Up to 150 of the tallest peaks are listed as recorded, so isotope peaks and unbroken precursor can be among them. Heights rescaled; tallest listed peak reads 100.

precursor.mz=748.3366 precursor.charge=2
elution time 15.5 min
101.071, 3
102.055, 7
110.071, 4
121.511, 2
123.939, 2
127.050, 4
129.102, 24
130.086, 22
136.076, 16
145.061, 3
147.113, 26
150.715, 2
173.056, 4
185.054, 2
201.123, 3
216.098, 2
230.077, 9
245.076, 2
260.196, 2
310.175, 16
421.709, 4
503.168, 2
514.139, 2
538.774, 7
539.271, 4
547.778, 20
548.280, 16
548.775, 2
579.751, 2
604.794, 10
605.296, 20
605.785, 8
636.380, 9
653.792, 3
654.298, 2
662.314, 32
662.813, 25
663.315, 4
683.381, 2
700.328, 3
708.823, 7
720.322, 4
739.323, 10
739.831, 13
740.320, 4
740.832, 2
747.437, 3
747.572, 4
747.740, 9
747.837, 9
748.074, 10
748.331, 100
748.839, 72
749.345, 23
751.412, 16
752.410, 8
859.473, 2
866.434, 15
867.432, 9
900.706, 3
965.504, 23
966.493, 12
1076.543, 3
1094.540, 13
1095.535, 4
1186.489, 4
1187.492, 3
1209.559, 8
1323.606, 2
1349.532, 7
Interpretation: GDNN(deam)EVDDRGLYK
How sure: probable
Other candidates: GDN(deam)NEVDDRGLYK (unlikely)
The site of the modification is ambiguous.
PTMs: deamidation on N4
Theoretical neutral mass: 1494.6587 Da
Explained intensity: 83%
Species: Homo sapiens
Order not fixed by the main ion series: G1-D2, R9-L11
Assigned peaks, taking the likeliest candidate: 102.055 [E immonium], 129.102 [y_1-H2O], 130.086 [y_1-NH3], 136.076 [Y immonium], 145.061 [a_2], 147.113 [y_1], 173.056 [b_2], 230.077 [internal DN], 245.076 [internal N(deam)E], 310.175 [y_2], 514.139 [b_5-NH3], 538.774 [y_9-H2O²⁺], 539.271 [y_9-H2O²⁺ iso1], 547.778 [y_9²⁺], 548.280 [y_9²⁺ iso1], 605.296 [y_10²⁺], 636.380 [y_5], 653.792 [y_11-NH3²⁺], 654.298 [y_11-NH3²⁺ iso1], 662.314 [y_11²⁺], 662.813 [y_11²⁺ iso1], 663.315 [y_11²⁺ iso2], 739.323 [prec-H2O²⁺], 739.831 [prec-NH3²⁺], 748.331 [prec²⁺], 748.839 [prec²⁺ iso1], 749.345 [prec²⁺ iso2], 751.412 [y_6], 752.410 [y_6 iso1], 866.434 [y_7], 867.432 [y_7 iso1], 965.504 [y_8], 1076.543 [y_9-H2O], 1094.540 [y_9], 1095.535 [y_9 iso1], 1186.489 [b_11], 1187.492 [b_11 iso1], 1209.559 [y_10], 1323.606 [y_11], 1349.532 [b_12]

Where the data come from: The biological material was derived from Homo sapiens. For digestion, trypsin was used. Fragmentation = HCD.